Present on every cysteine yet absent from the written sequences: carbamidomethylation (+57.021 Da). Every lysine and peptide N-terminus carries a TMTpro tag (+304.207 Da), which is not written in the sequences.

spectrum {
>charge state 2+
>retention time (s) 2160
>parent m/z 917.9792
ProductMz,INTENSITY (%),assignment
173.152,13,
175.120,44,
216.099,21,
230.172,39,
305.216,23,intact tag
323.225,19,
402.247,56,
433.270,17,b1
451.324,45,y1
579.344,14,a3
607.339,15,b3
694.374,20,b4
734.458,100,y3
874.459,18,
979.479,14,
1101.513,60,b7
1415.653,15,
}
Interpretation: QSSSYEDPWK 0.99
Modified residues: only the fixed ones
Chemical formula: C70[13C]14H125N15[15N]4O26
Calculated monoisotopic mass: 1833.9394 Da
Error: +2.4 ppm
Neutral mass: 1833.944 Da

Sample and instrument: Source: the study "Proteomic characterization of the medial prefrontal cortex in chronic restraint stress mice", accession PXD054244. The sample derives from Mus musculus. Conditions of this sample: material: medial prefrontal cortex. Digestion enzyme: trypsin. Mass spectrometer used: Orbitrap Fusion Lumos.